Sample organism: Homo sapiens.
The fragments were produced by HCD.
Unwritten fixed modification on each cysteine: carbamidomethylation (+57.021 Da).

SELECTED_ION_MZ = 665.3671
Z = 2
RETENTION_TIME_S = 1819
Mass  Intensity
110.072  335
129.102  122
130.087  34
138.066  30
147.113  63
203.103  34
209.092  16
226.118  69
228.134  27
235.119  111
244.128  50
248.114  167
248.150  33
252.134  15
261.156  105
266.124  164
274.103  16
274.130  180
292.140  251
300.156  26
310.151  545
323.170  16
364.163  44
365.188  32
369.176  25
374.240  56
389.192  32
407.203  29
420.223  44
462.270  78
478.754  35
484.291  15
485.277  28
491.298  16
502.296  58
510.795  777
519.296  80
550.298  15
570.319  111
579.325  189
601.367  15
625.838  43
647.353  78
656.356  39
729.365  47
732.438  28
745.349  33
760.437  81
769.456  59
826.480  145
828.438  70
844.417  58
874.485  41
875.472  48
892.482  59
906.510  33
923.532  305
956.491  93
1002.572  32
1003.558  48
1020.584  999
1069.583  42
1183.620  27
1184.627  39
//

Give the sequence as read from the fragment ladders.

The precursor has m/z 665.3671 and charge 2+, which gives a neutral mass of 1328.720 Da.

The y series goes from the C-terminus, and its starting value is water plus a proton (19.018):
y1 147.113: +128.095 = K
y2 261.156: +114.043 = N
y3 374.240: +113.084 = L/I
y4 502.296: +128.056 = Q
y5 601.367: +99.071 = V
y7 769.456: +168.089 = maybe A + P; order not shown
y8 826.480: +57.024 = G
y9 923.532: +97.052 = P
y10 1020.584: +97.052 = P
The gap from the last y ion to the whole peptide (MH+) is 309.14, which corresponds to a stretch of undetermined residues

b series read N-terminus first; origin at a proton (1.007):
b ion 310.151: +309.144 = a stretch of undetermined residues
b ion 407.203: +97.052 = P
b ion 729.365: +322.162 = a stretch of undetermined residues
b ion 828.438: +99.073 = V
b ion 956.491: +128.053 = Q
b ion 1069.583: +113.092 = L/I
b ion 1183.620: +114.037 = N
MH+ minus water minus the last b ion: 128.10 = K

These steps get as far as {309.144}PPG{168.089}VQLNK, leaving the gaps open. Leu and Ile weigh the same, so both are written L.

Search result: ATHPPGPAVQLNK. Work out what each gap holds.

- ATH: calculated 309.144, observed 309.144
- PA: calculated 168.090, observed 168.089
Its calculated mass is 1328.720 Da, and the precursor gives 1328.720.

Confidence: 0.99
Peak assignments: 147.113 -> y1+ +K; 261.156 -> y2+ +N; 374.240 -> y3+ +L; 502.296 -> y4+ +Q; 601.367 -> y5+ +V; 769.456 -> y7+ +PA; 826.480 -> y8+ +G; 923.532 -> y9+ +P; 462.270 -> y9++; 1020.584 -> y10+ +P; 510.795 -> y10++; 579.325 -> y11++ +H; 310.151 -> b3+ +ATH; 407.203 -> b4+ +P; 729.365 -> b8+; 365.188 -> b8++; 828.438 -> b9+ +V; 956.491 -> b10+ +Q; 478.754 -> b10++; 1069.583 -> b11+ +L; 1183.620 -> b12+ +N; 129.102 -> y1-H2O+; 130.087 -> y1-NH3+; 244.128 -> y2-NH3+; 484.291 -> y4-H2O+; 485.277 -> y4-NH3+; 906.510 -> y9-NH3+; 1003.558 -> y10-NH3+; 292.140 -> b3-H2O+; 389.192 -> b4-H2O+; 656.356 -> parent-H2O++; 226.118 -> int(GPA); 228.134 -> int(VQ); 235.119 -> int(HP); 252.134 -> int(PPG); 323.170 -> int(PGPA); 420.223 -> int(PPGPA); 519.296 -> int(PPGPAV); 550.298 -> int(PGPAVQ); 110.072 -> Imm-H; 1184.627 -> b12+ M+1